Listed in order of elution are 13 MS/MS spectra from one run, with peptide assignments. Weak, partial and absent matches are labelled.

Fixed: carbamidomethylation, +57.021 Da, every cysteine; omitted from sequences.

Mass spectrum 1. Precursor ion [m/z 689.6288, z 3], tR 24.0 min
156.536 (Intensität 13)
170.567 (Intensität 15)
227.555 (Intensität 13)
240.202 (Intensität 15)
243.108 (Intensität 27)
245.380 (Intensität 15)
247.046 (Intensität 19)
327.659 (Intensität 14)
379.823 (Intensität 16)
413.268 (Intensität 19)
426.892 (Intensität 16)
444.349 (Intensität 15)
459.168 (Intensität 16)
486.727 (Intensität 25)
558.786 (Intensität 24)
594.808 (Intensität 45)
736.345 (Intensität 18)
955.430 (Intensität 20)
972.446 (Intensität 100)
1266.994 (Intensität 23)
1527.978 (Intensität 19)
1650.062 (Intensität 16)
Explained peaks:
* 243.108 = b3
* 486.727 = y9(2+)
* 955.430 = y9-17
* 972.446 = y9
Peptide call: GGQYDGSQSSQPSQNQDAGR
How sure: tentative, 60%
Other candidates: another sequence or form - tentative, 40%
Measured neutral mass: 2065.865 Da

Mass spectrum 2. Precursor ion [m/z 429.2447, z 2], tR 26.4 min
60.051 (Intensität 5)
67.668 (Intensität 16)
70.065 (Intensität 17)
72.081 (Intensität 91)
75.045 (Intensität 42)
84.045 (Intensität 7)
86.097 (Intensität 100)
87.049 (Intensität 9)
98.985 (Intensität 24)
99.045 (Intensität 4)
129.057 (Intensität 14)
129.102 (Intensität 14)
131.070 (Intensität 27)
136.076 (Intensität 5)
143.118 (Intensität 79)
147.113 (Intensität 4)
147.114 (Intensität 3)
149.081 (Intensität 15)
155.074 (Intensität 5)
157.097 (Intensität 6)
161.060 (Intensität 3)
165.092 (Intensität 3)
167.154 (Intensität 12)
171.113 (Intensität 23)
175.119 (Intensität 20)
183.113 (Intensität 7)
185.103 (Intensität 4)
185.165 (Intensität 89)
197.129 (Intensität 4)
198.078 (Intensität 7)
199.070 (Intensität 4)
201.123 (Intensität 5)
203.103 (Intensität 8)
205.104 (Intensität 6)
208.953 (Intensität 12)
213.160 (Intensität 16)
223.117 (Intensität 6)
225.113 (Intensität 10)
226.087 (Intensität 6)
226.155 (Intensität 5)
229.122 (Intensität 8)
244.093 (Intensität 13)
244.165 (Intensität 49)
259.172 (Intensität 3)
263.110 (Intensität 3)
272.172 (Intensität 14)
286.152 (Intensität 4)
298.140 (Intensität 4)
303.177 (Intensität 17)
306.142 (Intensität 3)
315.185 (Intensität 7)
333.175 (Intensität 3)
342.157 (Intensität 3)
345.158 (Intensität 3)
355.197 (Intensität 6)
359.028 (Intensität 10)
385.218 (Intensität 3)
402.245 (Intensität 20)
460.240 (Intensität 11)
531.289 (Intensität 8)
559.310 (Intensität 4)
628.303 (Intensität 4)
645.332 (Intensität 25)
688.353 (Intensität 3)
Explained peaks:
* 72.081 = immonium V
* 84.045 = immonium E-18
* 86.097 = immonium L/I
* 129.102 = int(VG-28)
* 157.097 = int(VG)
* 175.119 = y1
* 185.165 = a2
* 213.160 = b2
* 244.093 = int(NE)
* 286.152 = y3-17
* 303.177 = y3
* 385.218 = y4-17
* 402.245 = y4
* 531.289 = y5
* 628.303 = y6-17
* 645.332 = y6
Peptide call: LVNEVGAR
How sure: good, 85%
Other candidates: another sequence or form - speculative, 15%
Backbone bonds with an ion: 5 of 7
Measured neutral mass: 856.475 Da
Stretches of unproven order: L1-V2, G6-A7

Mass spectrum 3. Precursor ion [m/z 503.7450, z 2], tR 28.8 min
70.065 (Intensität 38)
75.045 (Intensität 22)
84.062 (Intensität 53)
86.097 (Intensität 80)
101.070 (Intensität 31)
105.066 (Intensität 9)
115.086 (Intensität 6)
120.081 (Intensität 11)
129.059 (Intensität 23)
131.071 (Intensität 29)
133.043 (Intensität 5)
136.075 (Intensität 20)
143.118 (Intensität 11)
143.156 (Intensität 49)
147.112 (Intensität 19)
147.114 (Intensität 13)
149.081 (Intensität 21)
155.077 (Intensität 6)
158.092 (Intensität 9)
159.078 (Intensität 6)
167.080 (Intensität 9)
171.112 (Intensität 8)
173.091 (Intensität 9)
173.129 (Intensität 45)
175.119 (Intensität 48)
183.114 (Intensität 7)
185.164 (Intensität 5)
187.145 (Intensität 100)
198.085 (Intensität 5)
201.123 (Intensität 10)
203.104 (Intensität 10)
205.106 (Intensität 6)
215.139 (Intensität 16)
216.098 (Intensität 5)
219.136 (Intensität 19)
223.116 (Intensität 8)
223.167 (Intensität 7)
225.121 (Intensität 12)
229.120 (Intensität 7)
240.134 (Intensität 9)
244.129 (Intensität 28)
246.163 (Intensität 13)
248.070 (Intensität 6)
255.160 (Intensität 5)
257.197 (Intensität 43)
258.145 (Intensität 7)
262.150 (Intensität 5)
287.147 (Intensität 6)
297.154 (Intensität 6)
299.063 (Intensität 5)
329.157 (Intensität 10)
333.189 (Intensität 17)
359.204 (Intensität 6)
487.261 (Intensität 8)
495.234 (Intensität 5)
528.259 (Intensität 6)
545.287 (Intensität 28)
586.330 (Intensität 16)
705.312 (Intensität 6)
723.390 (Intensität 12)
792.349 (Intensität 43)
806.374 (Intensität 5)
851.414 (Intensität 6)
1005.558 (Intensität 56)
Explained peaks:
* 70.065 = immonium P
* 86.097 = immonium L/I
* 133.043 = immonium C(cam)
* 158.092 = y1-17
* 175.119 = y1
* 187.145 = a2
* 215.139 = b2
* 495.234 = precursor-17(2+)
* 528.259 = y4-17
* 545.287 = y4
* 705.312 = y5
* 792.349 = y6
Peptide call: TISCPICR
How sure: fair, 75%
Other candidates: another sequence or form - speculative, 25%
Measured neutral mass: 1005.475 Da

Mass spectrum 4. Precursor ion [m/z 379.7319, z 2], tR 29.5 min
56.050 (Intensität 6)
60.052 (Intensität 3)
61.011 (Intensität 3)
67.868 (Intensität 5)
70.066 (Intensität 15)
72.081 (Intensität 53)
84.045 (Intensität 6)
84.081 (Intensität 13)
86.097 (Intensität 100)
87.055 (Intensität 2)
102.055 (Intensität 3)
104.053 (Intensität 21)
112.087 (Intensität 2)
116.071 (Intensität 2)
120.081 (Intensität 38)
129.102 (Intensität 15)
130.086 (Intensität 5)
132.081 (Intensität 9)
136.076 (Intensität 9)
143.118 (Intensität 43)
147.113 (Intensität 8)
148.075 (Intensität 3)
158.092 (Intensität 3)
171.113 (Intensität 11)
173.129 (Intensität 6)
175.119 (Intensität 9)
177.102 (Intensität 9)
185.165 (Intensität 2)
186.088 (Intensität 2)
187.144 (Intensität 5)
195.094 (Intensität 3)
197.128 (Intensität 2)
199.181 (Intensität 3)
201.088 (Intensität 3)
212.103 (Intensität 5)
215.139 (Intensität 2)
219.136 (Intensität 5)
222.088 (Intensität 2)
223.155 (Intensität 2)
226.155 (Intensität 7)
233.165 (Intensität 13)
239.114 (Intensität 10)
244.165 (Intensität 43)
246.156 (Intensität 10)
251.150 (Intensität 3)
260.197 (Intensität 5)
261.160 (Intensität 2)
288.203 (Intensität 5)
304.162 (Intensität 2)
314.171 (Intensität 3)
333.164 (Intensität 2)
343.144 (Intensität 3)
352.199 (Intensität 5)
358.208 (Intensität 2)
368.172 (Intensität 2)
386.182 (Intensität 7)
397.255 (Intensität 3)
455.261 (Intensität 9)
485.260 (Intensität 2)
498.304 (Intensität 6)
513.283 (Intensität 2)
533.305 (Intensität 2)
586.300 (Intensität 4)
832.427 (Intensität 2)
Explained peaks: -
Peptide call: none found
Measured neutral mass: 757.449 Da

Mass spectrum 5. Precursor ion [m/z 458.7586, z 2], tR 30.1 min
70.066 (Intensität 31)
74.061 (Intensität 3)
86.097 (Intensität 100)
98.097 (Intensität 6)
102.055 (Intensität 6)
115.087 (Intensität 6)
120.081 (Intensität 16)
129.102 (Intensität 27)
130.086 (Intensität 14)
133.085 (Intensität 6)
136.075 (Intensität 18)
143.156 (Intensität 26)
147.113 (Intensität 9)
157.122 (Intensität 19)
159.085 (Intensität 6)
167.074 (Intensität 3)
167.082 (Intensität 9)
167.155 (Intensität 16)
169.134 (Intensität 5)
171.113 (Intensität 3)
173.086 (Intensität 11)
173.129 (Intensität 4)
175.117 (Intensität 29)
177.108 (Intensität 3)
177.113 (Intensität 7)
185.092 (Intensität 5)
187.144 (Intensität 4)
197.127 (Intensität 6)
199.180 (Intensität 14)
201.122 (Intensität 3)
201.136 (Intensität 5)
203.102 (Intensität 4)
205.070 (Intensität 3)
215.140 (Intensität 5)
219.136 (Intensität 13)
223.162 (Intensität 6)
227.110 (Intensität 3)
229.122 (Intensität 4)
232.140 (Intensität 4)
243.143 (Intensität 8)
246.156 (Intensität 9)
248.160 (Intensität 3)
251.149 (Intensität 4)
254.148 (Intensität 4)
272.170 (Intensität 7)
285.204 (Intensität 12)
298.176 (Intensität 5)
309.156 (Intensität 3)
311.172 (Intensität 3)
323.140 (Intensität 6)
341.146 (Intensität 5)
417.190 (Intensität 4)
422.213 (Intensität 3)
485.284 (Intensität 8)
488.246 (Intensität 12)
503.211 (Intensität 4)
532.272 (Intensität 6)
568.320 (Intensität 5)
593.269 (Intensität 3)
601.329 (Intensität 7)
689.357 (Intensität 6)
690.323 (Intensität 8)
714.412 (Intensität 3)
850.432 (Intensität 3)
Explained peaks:
* 70.066 = immonium P
* 74.061 = a1
* 86.097 = immonium L/I
* 102.055 = immonium E
* 175.117 = y1
* 185.092 = b2-18
* 203.102 = b2
* 298.176 = b3-18
* 488.246 = y4
* 601.329 = y5
* 714.412 = y6
Peptide call: TTILPSER
How sure: fair, 70%
Other candidates: another sequence or form - speculative, 30%
Measured neutral mass: 915.503 Da

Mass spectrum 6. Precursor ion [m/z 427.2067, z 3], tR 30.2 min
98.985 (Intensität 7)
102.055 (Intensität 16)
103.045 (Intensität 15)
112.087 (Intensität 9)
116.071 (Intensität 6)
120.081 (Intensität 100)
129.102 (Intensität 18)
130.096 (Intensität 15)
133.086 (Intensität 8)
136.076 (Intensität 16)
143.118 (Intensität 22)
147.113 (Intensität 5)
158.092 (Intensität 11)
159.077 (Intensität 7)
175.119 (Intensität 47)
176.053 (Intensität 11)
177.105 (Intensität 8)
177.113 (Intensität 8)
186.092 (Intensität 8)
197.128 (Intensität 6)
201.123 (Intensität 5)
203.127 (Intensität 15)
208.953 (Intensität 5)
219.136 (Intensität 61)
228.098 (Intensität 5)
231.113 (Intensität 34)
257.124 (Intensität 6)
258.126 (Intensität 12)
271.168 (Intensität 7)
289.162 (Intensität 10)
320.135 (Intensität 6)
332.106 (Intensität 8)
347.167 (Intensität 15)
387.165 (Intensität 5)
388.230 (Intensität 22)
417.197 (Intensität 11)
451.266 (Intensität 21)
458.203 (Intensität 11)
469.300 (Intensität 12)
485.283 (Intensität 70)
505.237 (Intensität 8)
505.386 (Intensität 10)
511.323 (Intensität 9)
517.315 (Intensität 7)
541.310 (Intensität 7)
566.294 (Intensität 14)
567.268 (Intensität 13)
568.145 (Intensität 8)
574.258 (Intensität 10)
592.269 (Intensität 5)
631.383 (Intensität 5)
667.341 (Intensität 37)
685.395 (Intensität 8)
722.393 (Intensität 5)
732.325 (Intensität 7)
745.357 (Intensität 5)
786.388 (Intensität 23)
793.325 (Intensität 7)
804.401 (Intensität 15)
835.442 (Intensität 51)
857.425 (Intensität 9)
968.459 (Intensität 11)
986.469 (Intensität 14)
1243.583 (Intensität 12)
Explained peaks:
* 102.055 = immonium E
* 112.087 = immonium R-17
* 120.081 = immonium F
* 136.076 = immonium Y
* 158.092 = y1-17
* 175.119 = y1
* 258.126 = b2-18
* 387.165 = b3-18
* 451.266 = y3
* 458.203 = b4-18
* 566.294 = y4
* 567.268 = y9-18(2+)
* 667.341 = y5
* 786.388 = y6-18
* 804.401 = y6
* 857.425 = y7-18
* 986.469 = y8-18
Peptide call: QFEAHTDYIR
How sure: firm, 98%
Backbone bonds with an ion: 5 of 9
Measured neutral mass: 1278.598 Da
Stretches of unproven order: Q1-A4, Y8-I9

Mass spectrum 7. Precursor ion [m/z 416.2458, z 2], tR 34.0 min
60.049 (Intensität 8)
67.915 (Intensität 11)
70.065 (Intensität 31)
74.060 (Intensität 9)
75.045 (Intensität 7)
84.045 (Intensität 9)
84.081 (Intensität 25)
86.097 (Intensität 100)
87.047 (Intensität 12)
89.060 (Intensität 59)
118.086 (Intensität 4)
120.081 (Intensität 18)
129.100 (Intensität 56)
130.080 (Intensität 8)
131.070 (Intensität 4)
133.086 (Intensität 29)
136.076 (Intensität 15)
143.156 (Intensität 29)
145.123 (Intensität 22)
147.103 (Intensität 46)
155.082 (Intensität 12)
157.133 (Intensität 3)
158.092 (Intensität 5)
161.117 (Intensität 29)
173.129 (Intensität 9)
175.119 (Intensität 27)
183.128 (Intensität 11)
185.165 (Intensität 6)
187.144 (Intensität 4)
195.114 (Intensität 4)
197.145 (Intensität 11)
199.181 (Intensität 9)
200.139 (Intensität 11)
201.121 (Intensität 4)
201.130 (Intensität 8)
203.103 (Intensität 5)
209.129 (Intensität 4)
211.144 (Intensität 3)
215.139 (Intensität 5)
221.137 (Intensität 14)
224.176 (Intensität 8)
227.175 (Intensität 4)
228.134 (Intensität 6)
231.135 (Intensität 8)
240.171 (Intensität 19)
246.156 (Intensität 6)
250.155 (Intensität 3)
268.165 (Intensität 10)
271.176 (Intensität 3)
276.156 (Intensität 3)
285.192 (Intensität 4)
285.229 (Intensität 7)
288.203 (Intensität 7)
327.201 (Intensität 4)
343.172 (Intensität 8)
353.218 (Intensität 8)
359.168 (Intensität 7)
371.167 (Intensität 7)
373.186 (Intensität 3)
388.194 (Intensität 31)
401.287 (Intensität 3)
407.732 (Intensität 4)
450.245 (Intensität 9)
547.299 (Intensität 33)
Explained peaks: -
Peptide call: unknown
Measured neutral mass: 830.477 Da

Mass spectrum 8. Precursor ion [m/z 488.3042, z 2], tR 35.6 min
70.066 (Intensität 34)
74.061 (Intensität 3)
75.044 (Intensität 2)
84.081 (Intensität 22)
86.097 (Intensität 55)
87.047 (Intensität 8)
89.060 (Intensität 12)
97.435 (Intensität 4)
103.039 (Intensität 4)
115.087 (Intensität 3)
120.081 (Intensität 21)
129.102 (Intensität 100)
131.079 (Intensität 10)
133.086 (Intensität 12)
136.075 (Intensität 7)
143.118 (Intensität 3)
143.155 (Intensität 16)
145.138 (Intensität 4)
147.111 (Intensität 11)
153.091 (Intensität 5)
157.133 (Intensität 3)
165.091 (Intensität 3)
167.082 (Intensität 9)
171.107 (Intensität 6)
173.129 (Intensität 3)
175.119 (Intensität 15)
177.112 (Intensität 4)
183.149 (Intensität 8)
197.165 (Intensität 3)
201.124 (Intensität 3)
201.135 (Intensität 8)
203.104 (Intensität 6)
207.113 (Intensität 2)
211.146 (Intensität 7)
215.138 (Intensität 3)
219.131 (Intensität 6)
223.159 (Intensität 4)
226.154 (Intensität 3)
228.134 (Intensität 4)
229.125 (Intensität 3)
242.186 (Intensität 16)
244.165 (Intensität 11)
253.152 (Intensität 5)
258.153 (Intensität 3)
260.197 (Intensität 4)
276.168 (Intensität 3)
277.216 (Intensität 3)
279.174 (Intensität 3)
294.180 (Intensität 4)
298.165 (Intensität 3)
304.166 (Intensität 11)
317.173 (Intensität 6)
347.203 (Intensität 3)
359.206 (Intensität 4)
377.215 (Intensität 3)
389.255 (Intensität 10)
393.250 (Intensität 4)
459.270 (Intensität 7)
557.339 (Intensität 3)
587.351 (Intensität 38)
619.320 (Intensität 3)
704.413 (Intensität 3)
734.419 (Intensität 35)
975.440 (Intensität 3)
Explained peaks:
* 70.066 = immonium P
* 74.061 = immonium T
* 84.081 = immonium K-17
* 86.097 = immonium L/I
* 120.081 = immonium F
* 175.119 = y1
* 242.186 = b2
* 258.153 = y2-18
* 276.168 = y2
* 294.180 = y5(2+)
* 359.206 = y3-18
* 377.215 = y3
* 389.255 = b3
* 587.351 = y5
* 734.419 = y6
Peptide call: IKFPLTTR
How sure: tentative, 60%
Other candidates: another sequence or form - tentative, 40%
Measured neutral mass: 974.594 Da

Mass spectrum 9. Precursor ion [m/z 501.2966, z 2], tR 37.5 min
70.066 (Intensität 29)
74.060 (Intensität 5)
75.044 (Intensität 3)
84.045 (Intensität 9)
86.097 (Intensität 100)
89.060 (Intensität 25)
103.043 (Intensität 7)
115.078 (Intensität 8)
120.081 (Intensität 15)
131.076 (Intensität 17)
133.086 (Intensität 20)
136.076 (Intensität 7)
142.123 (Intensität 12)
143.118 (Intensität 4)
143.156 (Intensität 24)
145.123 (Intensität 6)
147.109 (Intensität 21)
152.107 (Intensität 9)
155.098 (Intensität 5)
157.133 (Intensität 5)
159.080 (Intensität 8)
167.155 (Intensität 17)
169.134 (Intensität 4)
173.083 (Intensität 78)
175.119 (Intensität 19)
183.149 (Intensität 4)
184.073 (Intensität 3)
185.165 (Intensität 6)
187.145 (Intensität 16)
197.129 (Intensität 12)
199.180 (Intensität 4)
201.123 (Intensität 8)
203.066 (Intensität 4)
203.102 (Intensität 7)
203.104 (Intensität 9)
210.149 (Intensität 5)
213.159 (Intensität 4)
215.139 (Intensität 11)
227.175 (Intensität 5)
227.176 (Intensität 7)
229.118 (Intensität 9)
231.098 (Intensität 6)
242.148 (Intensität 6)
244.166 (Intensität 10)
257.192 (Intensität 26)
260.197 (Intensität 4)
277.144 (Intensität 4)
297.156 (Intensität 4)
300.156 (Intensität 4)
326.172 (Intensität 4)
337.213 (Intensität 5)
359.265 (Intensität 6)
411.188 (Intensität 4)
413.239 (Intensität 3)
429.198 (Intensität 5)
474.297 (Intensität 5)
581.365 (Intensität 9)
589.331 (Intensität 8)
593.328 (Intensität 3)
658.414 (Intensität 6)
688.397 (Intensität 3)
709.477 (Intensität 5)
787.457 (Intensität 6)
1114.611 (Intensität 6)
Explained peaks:
* 74.060 = immonium T
* 84.045 = immonium E-18
* 86.097 = immonium L/I
* 187.145 = a2
* 197.129 = b2-18
* 215.139 = b2
* 300.156 = int(ALD)
* 326.172 = b3-18
* 359.265 = y3
* 413.239 = int(ALDL)
* 429.198 = int(EALD)
* 474.297 = y4
* 658.414 = y6
* 787.457 = y7
Peptide call: LTEALDLVK
How sure: fair, 65%
Other candidates: another sequence or form - speculative, 35%
Measured neutral mass: 1000.579 Da

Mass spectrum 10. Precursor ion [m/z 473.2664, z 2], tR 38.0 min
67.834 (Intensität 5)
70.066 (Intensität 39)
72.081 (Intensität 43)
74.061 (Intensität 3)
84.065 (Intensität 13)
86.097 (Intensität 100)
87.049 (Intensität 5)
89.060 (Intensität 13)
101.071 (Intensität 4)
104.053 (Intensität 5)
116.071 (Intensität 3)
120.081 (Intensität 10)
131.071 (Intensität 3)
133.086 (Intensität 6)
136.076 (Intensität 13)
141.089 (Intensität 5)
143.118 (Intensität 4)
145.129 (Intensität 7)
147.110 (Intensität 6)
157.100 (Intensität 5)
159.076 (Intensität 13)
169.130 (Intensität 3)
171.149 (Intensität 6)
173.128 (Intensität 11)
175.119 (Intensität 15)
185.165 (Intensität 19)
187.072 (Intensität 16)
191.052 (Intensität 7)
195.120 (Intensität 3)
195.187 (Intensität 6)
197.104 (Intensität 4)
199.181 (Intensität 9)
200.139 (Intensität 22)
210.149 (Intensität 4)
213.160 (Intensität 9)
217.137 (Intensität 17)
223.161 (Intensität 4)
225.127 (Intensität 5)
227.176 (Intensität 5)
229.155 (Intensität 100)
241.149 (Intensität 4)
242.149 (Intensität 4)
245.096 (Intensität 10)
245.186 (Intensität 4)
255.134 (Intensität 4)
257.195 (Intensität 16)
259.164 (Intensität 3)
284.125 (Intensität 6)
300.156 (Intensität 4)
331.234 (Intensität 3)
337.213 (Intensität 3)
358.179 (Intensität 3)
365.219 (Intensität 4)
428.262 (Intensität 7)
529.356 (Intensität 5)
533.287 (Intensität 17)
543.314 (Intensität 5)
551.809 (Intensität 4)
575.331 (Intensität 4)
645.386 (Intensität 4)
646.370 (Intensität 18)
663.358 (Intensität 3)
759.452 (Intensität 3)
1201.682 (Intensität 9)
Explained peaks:
* 86.097 = immonium L/I
* 104.053 = immonium M
* 159.076 = a2
* 175.119 = y1
* 187.072 = b2
* 300.156 = b3
* 533.287 = y4
* 646.370 = y5
* 759.452 = y6
Peptide call: DALIMNIR
How sure: speculative, 30%
Other candidates: another sequence or form - fair, 70%
Measured neutral mass: 944.518 Da

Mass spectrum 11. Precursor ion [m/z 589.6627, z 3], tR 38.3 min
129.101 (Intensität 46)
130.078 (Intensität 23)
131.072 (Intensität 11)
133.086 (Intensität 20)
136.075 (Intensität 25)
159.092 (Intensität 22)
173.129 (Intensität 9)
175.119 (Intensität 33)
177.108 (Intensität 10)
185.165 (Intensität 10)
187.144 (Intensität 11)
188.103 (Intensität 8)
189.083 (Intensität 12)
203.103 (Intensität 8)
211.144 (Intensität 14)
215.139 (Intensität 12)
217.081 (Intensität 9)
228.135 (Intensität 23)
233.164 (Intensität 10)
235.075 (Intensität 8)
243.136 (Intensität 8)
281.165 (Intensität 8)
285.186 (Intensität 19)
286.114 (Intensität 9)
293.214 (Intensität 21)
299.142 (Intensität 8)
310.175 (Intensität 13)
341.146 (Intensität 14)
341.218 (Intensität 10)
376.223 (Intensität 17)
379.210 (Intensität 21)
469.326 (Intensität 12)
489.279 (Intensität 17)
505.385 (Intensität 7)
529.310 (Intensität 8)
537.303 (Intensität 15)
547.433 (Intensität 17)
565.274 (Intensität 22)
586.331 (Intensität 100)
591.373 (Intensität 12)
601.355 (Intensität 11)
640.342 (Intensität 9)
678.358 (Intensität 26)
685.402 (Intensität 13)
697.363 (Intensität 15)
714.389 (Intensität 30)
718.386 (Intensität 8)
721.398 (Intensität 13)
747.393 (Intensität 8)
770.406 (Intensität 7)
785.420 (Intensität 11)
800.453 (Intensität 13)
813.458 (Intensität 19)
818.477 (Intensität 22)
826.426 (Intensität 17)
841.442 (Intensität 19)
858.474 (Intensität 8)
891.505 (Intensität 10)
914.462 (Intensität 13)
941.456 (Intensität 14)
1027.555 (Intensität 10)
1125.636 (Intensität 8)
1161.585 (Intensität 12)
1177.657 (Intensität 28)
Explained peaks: -
Peptide call: no reliable match
Measured neutral mass: 1765.966 Da

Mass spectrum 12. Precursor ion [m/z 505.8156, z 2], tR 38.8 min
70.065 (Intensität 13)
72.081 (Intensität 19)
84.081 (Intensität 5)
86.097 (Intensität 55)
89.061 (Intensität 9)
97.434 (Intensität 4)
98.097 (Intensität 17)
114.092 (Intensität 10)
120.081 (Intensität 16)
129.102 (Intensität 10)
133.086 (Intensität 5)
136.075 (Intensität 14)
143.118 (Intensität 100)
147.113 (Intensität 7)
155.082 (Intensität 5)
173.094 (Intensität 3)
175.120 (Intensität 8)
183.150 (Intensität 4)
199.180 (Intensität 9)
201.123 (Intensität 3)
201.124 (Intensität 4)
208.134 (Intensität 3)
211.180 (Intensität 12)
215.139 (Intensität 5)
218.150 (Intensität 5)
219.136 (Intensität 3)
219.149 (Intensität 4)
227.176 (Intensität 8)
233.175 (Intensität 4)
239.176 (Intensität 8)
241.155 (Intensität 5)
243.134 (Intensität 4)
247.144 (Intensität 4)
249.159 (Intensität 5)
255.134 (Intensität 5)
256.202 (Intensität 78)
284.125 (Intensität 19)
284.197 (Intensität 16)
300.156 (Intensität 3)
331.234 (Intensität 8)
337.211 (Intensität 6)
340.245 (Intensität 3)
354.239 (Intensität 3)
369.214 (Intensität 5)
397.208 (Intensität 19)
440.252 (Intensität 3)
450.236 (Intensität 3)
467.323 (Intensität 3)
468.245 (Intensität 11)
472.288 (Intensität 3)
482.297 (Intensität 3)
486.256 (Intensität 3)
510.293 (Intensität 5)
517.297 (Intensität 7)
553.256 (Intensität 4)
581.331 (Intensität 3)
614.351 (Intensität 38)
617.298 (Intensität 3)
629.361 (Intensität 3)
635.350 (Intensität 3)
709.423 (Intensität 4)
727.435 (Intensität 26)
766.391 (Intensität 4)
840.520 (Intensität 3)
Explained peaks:
* 70.065 = immonium P
* 72.081 = immonium V
* 84.081 = immonium K-17
* 86.097 = immonium L/I
* 129.102 = y1-18
* 143.118 = a2
* 147.113 = y1
* 199.180 = int(LL-28)
* 215.139 = int(EL-28)
* 227.176 = int(LL)
* 243.134 = int(EL)
* 256.202 = a3
* 284.197 = b3
* 468.245 = int(PELAG)
* 517.297 = y5
* 614.351 = y6
* 709.423 = y7-18
* 727.435 = y7
* 840.520 = y8
Peptide call: AVLLPELAGK
How sure: fair, 70%
Other candidates: another sequence or form - speculative, 30%
Measured neutral mass: 1009.617 Da

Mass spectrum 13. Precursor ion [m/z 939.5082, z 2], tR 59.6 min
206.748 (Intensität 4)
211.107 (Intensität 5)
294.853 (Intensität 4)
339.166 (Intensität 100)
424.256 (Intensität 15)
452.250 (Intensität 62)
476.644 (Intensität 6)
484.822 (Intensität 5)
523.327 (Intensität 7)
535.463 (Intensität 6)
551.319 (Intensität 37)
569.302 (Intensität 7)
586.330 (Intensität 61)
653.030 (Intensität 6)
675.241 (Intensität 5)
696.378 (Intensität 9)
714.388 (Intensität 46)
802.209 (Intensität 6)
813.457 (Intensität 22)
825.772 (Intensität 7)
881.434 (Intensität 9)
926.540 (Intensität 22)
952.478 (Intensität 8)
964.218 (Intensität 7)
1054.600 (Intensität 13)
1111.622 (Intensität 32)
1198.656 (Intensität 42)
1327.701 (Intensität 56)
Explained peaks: -
Peptide call: unidentified
Measured neutral mass: 1877.002 Da

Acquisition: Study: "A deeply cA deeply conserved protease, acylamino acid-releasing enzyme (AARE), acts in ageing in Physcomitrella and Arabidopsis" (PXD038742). The study examines the role of acylamino acid-releasing enzymes (AARE), proteases acting on oxidized proteins, in plant ageing in the moss Physcomitrella and in Arabidopsis. Proteomics here covers immunoprecipitations of Citrine-tagged PpAARE isoforms from Physcomitrella protonema to identify the tagged protein and its interaction partners, including other AARE isoforms. Protonema extracts; anti-GFP (GFP-Trap) immunoprecipitation of Citrine-tagged AARE; SDS-PAGE band excision or on-bead trypsin digestion, C18 StageTips; nanoLC-MS/MS on Orbitrap Q Exactive Plus; Mascot and MaxQuant label-free quantification. Experimental condition: organism: Physcomitrella patens. Digestion: trypsin.